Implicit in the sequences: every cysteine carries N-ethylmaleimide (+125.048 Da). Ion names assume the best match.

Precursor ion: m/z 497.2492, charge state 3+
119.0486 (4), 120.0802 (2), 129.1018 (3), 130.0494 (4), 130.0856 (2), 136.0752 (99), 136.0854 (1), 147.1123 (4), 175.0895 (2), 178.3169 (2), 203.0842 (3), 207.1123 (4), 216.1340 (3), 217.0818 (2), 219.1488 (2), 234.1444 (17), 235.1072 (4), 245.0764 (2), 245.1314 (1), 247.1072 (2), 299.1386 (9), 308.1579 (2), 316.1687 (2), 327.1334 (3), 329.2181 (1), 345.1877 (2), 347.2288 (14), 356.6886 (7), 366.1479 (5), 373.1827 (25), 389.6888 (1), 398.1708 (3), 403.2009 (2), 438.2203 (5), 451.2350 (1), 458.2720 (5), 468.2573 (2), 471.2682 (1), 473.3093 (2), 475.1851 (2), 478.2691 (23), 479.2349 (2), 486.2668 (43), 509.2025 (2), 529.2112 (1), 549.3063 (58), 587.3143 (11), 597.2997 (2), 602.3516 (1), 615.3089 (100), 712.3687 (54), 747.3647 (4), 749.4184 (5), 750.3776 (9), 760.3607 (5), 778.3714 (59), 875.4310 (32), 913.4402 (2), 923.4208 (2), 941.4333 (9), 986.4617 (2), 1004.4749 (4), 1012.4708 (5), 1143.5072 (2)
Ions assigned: 147.11 (y1 +K), 234.14 (y2 +S), 347.23 (y3 +L), 478.27 (y4 +M), 549.31 (y5 +A), 712.37 (y6 +Y), 356.69 (y6++), 875.43 (y7 +Y), 438.22 (y7++), 1004.47 (y8 +E), 373.18 (b3 +RSE), 486.27 (b4 +L), 615.31 (b5 +E), 308.16 (b5++), 778.37 (b6 +Y), 389.69 (b6++), 941.43 (b7 +Y), 1012.47 (b8 +A), 1143.51 (b9 +M), 129.10 (y1-H2O), 130.09 (y1-NH3), 216.13 (y2-H2O), 329.22 (y3-H2O), 986.46 (y8-H2O), 468.26 (b4-H2O), 597.30 (b5-H2O), 760.36 (b6-H2O), 923.42 (b7-H2O), 345.19 (a3), 458.27 (a4), 587.31 (a5), 750.38 (a6), 913.44 (a7), 175.09 (int AM-CO), 203.08 (int AM), 207.11 (int YA-CO), 217.08 (int SE), 235.11 (int YA), 245.13 (int ML), 299.14 (int YY-CO), 316.17 (int AML), 327.13 (int YY), 366.15 (int YAM), 398.17 (int YYA), 403.20 (int AMLS), 479.23 (int YAML), 529.21 (int YYAM), 136.08 (immonium Y)
Sequence: RSELEYYAMLSK, 0.99
Monoisotopic mass: 1488.7283 Da | Precursor error: -1.7 ppm | Precursor neutral mass: 1488.726 Da | Stretches of unproven order: R1-E3

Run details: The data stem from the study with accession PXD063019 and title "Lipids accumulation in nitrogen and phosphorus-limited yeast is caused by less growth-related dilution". Species in the dataset: Yarrowia lipolytica and Rhodotorula toruloides. Protease for the digest: trypsin. Peptide fragmentation: HCD.